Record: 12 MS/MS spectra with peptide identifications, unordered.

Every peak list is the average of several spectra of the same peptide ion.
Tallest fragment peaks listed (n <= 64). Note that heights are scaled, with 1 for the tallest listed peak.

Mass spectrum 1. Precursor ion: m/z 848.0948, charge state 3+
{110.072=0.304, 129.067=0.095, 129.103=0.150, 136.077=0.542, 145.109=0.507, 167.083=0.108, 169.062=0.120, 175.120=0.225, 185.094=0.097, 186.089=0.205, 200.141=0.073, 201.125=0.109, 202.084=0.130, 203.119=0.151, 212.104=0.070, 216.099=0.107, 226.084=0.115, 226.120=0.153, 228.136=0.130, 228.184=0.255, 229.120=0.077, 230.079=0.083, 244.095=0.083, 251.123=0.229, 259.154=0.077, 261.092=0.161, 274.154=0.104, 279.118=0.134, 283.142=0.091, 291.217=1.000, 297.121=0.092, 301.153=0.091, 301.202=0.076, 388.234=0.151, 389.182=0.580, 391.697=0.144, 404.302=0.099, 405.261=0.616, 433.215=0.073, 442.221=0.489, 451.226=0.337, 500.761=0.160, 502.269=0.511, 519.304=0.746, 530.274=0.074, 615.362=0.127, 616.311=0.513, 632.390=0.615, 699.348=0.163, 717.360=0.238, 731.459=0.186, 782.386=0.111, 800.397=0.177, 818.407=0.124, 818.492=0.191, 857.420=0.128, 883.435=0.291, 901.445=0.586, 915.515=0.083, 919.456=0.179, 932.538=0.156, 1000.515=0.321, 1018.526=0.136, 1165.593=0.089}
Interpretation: (itraq4)-EDINTTTVFMEGQNSVINNK(itraq4) (confidence 0.99)
Monoisotopic mass: 2541.2625 Da; Share of listed intensity explained: 67%
Peaks accounted for: 291.217 y1; 405.261 y2; 519.304 y3; 632.390 y4; 731.459 y5; 818.492 y6; 932.538 y7; 274.154 b1; 389.182 b2; 502.269 b3; 616.311 b4; 717.360 b5; 818.407 b6; 919.456 b7; 1018.526 b8; 1165.593 b9; 388.234 y2-17; 615.362 y4-17; 915.515 y7-17; 699.348 b5-18; 800.397 b6-18; 901.445 b7-18; 1000.515 b8-18; 186.089 int(GQ); 200.141 int(IN-28); 201.125 int(TV); 202.084 int(NS); 216.099 int(NT); 228.136 int(IN); 229.120 int(DI); 251.123 int(FM-28); 261.092 int(ME); 279.118 int(FM); 283.142 int(NSV-18); 301.153 int(NSV); 145.109 tag ion

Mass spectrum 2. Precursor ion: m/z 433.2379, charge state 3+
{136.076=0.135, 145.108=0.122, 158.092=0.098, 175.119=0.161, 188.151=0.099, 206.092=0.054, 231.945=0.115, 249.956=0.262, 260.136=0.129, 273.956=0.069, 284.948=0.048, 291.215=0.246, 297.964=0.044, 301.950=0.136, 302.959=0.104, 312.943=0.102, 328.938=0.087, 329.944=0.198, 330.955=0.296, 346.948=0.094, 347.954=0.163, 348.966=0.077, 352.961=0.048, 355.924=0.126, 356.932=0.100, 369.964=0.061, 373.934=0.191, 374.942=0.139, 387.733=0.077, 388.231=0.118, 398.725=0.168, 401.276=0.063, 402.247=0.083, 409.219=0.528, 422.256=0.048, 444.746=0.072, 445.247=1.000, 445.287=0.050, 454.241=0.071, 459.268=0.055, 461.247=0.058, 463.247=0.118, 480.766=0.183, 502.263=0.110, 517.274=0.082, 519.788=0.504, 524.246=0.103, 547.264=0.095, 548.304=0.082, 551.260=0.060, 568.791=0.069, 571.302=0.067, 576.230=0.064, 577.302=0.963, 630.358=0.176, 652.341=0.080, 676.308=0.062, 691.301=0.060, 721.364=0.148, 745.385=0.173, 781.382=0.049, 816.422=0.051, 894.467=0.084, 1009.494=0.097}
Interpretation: (itraq4)-DIEK(itraq4)DAYR (confidence 0.99)
Monoisotopic mass: 1296.6918 Da; Share of listed intensity explained: 41%
Peaks accounted for: 175.119 y1; 409.219 y3; 524.246 y4; 398.725 y5^2; 463.247 y6^2; 519.788 y7^2; 260.136 b1; 502.263 b3; 387.733 b4^2; 445.247 b5^2; 480.766 b6^2; 158.092 y1-17; 454.241 y6-18^2; 459.268 int(K(itraq4)DA); 517.274 int(EK(itraq4)D); 630.358 int(IEK(itraq4)D); 136.076 imm(Y); 145.108 tag ion

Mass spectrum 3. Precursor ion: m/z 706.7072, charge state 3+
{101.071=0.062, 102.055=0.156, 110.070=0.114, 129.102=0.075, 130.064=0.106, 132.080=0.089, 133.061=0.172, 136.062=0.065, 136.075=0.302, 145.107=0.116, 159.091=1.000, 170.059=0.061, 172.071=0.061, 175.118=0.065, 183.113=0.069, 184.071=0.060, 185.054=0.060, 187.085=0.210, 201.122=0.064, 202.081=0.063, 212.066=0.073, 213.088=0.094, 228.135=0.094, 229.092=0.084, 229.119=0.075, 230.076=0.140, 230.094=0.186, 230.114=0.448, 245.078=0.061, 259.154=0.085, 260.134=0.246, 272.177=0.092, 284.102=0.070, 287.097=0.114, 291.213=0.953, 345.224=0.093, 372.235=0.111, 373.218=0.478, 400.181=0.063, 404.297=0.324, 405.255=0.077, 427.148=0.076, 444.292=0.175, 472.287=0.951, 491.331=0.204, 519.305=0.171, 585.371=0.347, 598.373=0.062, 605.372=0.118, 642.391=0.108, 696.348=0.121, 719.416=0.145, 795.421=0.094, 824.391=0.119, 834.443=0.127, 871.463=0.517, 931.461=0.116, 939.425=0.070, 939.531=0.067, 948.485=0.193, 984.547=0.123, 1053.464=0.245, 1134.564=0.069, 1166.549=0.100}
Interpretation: (itraq4)-DIVIGNDLWNDNNSIK(itraq4) (confidence 0.99)
Monoisotopic mass: 2117.0997 Da; Share of listed intensity explained: 64%
Peaks accounted for: 291.213 y1; 404.297 y2; 491.331 y3; 605.372 y4; 719.416 y5; 834.443 y6; 948.485 y7; 1134.564 y8; 260.134 b1; 373.218 b2; 472.287 b3; 585.371 b4; 642.391 b5; 871.463 b7; 984.547 b8; 931.461 y7-17; 345.224 a2; 444.292 a3; 172.071 int(GN); 183.113 int(SI-18); 184.071 int(NS-18); 201.122 int(SI); 202.081 int(NS); 229.092 int(NN); 229.119 int(DL); 230.076 int(ND); 287.097 int(GND); 400.181 int(IGND); 159.091 imm(W); 145.107 tag ion

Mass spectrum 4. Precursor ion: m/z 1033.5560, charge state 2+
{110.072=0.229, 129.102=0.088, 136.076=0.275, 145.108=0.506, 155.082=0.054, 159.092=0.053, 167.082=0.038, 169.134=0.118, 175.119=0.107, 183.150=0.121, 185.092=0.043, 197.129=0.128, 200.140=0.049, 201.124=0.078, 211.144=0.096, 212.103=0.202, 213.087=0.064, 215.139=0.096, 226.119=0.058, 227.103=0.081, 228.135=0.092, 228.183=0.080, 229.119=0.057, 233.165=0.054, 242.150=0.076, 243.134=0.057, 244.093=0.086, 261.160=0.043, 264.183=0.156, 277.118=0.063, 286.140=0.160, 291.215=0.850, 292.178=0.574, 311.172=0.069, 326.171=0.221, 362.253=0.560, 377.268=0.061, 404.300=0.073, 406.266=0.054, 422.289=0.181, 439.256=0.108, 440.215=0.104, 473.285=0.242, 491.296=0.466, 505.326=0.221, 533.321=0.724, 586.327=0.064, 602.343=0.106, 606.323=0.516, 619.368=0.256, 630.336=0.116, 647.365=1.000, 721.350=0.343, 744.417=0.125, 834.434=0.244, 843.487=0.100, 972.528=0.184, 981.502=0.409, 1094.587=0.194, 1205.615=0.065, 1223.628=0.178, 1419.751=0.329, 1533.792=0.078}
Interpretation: (itraq4)-FLQNPVEIFIDDEAK(itraq4) (confidence 0.99)
Monoisotopic mass: 2065.0975 Da; Share of listed intensity explained: 82%
Peaks accounted for: 291.215 y1; 362.253 y2; 491.296 y3; 606.323 y4; 721.350 y5; 834.434 y6; 981.502 y7; 1094.587 y8; 1223.628 y9; 1419.751 y11; 1533.792 y12; 292.178 b1; 533.321 b3; 647.365 b4; 744.417 b5; 843.487 b6; 972.528 b7; 473.285 y3-18; 1205.615 y9-18; 630.336 b4-17; 264.183 a1; 377.268 a2; 505.326 a3; 619.368 a4; 169.134 int(PV-28); 197.129 int(PV); 201.124 int(VE-28); 212.103 int(NP); 215.139 int(EI-28); 229.119 int(VE); 233.165 int(IF-28); 242.150 int(LQ); 243.134 int(EI); 261.160 int(IF); 311.172 int(NPV); 326.171 int(PVE); 439.256 int(PVEI); 440.215 int(NPVE); 586.327 int(PVEIF); 145.108 tag ion

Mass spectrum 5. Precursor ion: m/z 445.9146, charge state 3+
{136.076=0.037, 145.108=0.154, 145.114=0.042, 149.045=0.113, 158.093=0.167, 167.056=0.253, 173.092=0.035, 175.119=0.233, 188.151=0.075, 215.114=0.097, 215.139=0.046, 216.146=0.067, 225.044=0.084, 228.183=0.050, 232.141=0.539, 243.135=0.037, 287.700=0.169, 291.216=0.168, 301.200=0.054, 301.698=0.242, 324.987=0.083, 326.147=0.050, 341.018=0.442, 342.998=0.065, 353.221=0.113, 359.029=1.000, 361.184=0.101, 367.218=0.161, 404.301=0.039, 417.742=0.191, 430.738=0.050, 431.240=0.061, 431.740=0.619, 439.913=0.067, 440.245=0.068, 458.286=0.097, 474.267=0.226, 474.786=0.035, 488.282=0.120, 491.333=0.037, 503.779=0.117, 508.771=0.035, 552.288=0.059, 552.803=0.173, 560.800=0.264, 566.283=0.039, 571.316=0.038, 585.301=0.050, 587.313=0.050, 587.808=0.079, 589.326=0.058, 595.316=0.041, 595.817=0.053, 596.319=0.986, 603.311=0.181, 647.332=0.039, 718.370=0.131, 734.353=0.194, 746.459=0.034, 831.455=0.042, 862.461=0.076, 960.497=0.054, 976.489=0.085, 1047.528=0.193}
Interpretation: (itraq4)-ANK(itraq4)MEIEGR (confidence 0.99)
Monoisotopic mass: 1334.7220 Da; Share of listed intensity explained: 44%
Peaks accounted for: 175.119 y1; 232.141 y2; 361.184 y3; 474.267 y4; 603.311 y5; 734.353 y6; 503.779 y7^2; 560.800 y8^2; 216.146 b1; 301.698 b3^2; 367.218 b4^2; 431.740 b5^2; 488.282 b6^2; 552.803 b7^2; 158.093 y1-17; 215.114 y2-17; 585.301 y5-18; 552.288 y8-17^2; 188.151 a1; 439.913 p-18^3; 440.245 p-17^3; 215.139 int(EI-28); 243.135 int(EI); 647.332 int(NK(itraq4)ME); 145.108 tag ion

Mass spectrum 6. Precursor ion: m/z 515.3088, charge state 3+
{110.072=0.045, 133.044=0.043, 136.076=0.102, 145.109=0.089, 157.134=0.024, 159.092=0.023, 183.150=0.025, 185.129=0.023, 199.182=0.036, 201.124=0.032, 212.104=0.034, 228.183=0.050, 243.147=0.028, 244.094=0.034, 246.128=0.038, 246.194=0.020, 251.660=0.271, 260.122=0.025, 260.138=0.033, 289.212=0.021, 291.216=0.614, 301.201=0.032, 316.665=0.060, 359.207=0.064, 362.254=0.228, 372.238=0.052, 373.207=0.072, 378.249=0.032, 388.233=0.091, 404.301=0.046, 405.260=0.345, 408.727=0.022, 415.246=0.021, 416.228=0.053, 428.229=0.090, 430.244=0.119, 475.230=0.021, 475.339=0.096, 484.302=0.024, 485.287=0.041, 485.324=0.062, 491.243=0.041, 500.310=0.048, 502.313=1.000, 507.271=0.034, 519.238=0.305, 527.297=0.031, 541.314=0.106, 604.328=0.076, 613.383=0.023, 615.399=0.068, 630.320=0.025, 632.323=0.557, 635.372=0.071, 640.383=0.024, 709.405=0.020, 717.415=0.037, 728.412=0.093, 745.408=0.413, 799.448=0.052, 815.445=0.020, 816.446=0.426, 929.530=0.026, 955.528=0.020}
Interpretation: (itraq4)-DVC(cam)LLALLPNK(itraq4) (confidence 0.99)
Monoisotopic mass: 1542.9047 Da; Share of listed intensity explained: 70%
Peaks accounted for: 291.216 y1; 405.260 y2; 502.313 y3; 251.660 y3^2; 615.399 y4; 260.138 b1; 359.207 b2; 519.238 b3; 632.323 b4; 745.408 b5; 816.446 b6; 929.530 b7; 388.233 y2-17; 484.302 y3-18; 485.287 y3-17; 243.147 y3-17^2; 491.243 a3; 604.328 a4; 717.415 a5; 157.134 int(LA-28); 185.129 int(LA); 212.104 int(PN); 133.044 imm(C(cam)); 145.109 tag ion

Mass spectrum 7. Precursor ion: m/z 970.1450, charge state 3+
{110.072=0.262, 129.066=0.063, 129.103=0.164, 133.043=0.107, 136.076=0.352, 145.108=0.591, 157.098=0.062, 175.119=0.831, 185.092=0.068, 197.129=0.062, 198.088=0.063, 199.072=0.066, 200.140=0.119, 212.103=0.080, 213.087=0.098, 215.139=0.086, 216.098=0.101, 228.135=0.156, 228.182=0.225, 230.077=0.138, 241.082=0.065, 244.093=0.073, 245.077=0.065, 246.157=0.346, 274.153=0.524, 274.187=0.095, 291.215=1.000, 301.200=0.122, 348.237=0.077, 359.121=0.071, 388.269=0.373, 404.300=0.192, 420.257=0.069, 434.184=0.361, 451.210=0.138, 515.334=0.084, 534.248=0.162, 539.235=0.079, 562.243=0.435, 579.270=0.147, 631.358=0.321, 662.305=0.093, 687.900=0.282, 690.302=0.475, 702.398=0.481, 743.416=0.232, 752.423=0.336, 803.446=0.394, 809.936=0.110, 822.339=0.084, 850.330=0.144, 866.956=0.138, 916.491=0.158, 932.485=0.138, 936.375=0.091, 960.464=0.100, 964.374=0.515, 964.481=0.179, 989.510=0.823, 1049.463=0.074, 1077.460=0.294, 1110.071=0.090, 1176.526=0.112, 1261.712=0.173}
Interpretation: (itraq4)-EC(cam)QQC(cam)NIVNDELK(itraq4)GETPSMLVR (confidence 0.99)
Monoisotopic mass: 2907.4132 Da; Share of listed intensity explained: 72%
Peaks accounted for: 175.119 y1; 274.187 y2; 702.398 y6; 803.446 y7; 932.485 y8; 989.510 y9; 1261.712 y10; 631.358 y10^2; 687.900 y11^2; 752.423 y12^2; 809.936 y13^2; 866.956 y14^2; 916.491 y15^2; 1110.071 y18^2; 274.153 b1; 434.184 b2; 562.243 b3; 690.302 b4; 850.330 b5; 964.374 b6; 1077.460 b7; 1176.526 b8; 960.464 b13^2; 743.416 y12-18^2; 246.157 a1; 534.248 a3; 662.305 a4; 822.339 a5; 936.375 a6; 1049.463 a7; 964.481 p-17^3; 157.098 int(PS-28); 185.092 int(PS); 200.140 int(NI-28); 228.135 int(NI); 230.077 int(ND); 245.077 int(DE); 359.121 int(NDE); 515.334 int(ELK(itraq4)); 133.043 imm(C(cam)); 145.108 tag ion

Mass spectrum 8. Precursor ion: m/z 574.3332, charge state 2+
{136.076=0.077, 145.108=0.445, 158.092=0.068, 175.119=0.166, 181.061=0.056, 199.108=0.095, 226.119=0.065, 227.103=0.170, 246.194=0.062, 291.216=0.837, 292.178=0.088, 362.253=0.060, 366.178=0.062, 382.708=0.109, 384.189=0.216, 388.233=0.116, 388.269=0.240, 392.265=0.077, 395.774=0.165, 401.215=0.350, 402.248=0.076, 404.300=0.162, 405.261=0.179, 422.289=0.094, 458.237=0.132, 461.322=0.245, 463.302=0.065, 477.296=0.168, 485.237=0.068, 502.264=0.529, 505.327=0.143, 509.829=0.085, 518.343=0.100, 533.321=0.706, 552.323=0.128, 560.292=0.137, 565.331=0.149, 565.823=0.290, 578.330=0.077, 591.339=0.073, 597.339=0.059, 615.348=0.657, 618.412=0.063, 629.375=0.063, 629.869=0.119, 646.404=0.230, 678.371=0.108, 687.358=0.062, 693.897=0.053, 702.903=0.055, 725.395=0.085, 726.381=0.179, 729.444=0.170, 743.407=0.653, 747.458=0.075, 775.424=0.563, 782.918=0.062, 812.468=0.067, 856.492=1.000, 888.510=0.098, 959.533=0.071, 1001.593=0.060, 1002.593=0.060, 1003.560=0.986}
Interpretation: (itraq4)-FLQLTPER (confidence 0.99)
Monoisotopic mass: 1146.6519 Da; Share of listed intensity explained: 54%
Peaks accounted for: 175.119 y1; 401.215 y3; 502.264 y4; 615.348 y5; 743.407 y6; 856.492 y7; 292.178 b1; 405.261 b2; 533.321 b3; 646.404 b4; 747.458 b5; 158.092 y1-17; 384.189 y3-17; 485.237 y4-17; 597.339 y5-18; 725.395 y6-18; 726.381 y6-17; 629.375 b4-17; 729.444 b5-18; 505.327 a3; 618.412 a4; 565.331 p-18^2; 565.823 p-17^2; 199.108 int(TP); 227.103 int(PE); 145.108 tag ion

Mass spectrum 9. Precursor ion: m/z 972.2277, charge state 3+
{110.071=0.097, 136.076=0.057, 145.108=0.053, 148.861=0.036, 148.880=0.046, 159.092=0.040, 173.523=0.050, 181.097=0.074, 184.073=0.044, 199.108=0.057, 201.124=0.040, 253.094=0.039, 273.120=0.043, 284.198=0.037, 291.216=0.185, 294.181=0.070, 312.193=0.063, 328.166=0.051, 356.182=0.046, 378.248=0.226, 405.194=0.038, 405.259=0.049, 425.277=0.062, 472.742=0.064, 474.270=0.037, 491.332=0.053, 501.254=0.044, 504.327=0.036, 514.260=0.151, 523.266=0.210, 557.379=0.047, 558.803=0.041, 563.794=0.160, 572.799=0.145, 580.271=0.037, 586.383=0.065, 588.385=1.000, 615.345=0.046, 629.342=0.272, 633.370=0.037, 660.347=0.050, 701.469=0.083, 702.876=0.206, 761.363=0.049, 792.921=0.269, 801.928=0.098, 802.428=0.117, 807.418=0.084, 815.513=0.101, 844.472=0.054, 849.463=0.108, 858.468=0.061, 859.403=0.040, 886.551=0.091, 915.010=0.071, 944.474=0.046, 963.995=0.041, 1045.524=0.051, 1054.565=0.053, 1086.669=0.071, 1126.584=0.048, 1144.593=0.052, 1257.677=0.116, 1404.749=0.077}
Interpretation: (itraq4)-DITWFHTVIFPTILLSANIPLSK(itraq4) (confidence 0.99)
Monoisotopic mass: 2913.6612 Da; Share of listed intensity explained: 82%
Peaks accounted for: 291.216 y1; 378.248 y2; 491.332 y3; 588.385 y4; 701.469 y5; 815.513 y6; 886.551 y7; 1086.669 y9; 474.270 b3; 660.347 b4; 807.418 b5; 944.474 b6; 472.742 b6^2; 1045.524 b7; 523.266 b7^2; 1144.593 b8; 572.799 b8^2; 1257.677 b9; 629.342 b9^2; 1404.749 b10; 702.876 b10^2; 801.928 b12^2; 858.468 b13^2; 915.010 b14^2; 514.260 b7-18^2; 1126.584 b8-18; 563.794 b8-18^2; 792.921 b12-18^2; 849.463 b13-18^2; 181.097 int(PT-18); 199.108 int(PT); 201.124 int(TV); 273.120 int(SAN); 294.181 int(PTI-18); 312.193 int(PTI); 425.277 int(PTIL); 110.071 imm(H); 159.092 imm(W); 145.108 tag ion; 802.428 b12^2 13C

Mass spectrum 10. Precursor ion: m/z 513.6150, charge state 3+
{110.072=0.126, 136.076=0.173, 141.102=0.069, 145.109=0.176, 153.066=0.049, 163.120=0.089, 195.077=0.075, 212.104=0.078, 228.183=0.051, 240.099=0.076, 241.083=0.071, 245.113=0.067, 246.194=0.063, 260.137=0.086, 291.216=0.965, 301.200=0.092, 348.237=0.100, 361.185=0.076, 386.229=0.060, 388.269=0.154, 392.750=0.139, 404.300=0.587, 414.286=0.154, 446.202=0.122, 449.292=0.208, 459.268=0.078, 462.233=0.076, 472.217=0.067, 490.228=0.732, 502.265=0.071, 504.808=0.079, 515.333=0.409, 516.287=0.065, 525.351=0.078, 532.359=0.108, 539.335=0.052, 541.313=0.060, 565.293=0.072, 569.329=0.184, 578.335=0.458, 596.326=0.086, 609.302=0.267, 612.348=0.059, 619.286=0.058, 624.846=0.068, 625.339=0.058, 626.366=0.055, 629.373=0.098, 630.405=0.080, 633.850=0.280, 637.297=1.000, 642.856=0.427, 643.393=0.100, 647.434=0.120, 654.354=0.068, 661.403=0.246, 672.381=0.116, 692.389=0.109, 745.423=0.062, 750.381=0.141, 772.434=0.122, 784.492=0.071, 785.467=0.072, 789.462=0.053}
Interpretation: (itraq4)-DTEFIQEQLK(itraq4) (confidence 0.99)
Monoisotopic mass: 1537.8232 Da; Share of listed intensity explained: 52%
Peaks accounted for: 291.216 y1; 404.300 y2; 532.359 y3; 661.403 y4; 789.462 y5; 260.137 b1; 361.185 b2; 490.228 b3; 637.297 b4; 750.381 b5; 515.333 y3-17; 643.393 y4-18; 772.434 y5-17; 386.229 y5-18^2; 472.217 b3-18; 619.286 b4-18; 462.233 a3; 609.302 a4; 145.109 tag ion

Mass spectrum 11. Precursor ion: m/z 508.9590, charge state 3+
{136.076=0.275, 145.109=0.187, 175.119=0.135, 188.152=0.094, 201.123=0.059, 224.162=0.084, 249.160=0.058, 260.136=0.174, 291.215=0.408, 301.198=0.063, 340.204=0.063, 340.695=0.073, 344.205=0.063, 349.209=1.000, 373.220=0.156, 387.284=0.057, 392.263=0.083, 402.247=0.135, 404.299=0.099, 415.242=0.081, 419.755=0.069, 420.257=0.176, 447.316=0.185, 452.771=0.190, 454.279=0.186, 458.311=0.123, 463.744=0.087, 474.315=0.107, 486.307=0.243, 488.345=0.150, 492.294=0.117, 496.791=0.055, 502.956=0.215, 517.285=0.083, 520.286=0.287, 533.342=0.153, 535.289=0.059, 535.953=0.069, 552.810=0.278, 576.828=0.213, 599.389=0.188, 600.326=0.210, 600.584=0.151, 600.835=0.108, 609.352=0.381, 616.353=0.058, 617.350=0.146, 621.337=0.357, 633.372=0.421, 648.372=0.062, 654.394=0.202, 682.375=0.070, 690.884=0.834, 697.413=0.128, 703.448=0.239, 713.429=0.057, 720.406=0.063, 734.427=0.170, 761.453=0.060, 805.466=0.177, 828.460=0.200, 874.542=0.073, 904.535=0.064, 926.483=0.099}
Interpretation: (itraq4)-DLILNDYSK(itraq4)R (confidence 0.99)
Monoisotopic mass: 1523.8551 Da; Share of listed intensity explained: 42%
Peaks accounted for: 175.119 y1; 447.316 y2; 224.162 y2^2; 697.413 y4; 349.209 y4^2; 926.483 y6; 463.744 y6^2; 520.286 y7^2; 576.828 y8^2; 633.372 y9^2; 260.136 b1; 373.220 b2; 486.307 b3; 599.389 b4; 713.429 b5; 828.460 b6; 340.204 y4-18^2; 340.695 y4-17^2; 458.311 a3; 502.956 p-18^3; 136.076 imm(Y); 145.109 tag ion

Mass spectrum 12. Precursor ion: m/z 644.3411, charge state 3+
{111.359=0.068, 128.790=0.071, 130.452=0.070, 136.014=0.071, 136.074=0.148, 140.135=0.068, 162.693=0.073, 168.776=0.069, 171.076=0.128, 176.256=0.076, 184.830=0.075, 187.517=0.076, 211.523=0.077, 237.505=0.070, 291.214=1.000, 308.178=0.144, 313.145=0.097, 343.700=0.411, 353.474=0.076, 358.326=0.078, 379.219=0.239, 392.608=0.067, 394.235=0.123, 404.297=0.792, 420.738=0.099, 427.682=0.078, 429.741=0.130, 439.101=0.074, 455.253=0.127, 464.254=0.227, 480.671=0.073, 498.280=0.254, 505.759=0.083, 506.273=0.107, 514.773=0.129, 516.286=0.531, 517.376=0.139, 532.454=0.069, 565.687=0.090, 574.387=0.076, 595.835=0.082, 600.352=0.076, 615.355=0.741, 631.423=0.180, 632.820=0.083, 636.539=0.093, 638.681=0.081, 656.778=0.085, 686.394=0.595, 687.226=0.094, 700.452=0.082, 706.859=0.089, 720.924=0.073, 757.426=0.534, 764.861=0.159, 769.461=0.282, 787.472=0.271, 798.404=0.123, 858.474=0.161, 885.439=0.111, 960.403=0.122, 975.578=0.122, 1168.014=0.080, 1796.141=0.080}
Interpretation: (itraq4)-ANSVVAATSTSS(ph)NLIK(itraq4) (confidence 0.85); or (itraq4)-ANSVVAATSTS(ph)SNLIK(itraq4) (confidence 0.05)
Monoisotopic mass: 1930.0016 Da; Share of listed intensity explained: 51%
Peaks accounted for under the best match: 291.214 y1; 404.297 y2; 517.376 y3; 631.423 y4; 885.439 y6; 516.286 b4; 615.355 b5; 686.394 b6; 757.426 b7; 858.474 b8; 700.452 y5-98; 787.472 y6-98; 394.235 y6-98^2; 498.280 b4-18

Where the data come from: Sample source (organism): Plasmodium falciparum. How were the ions fragmented? By HCD.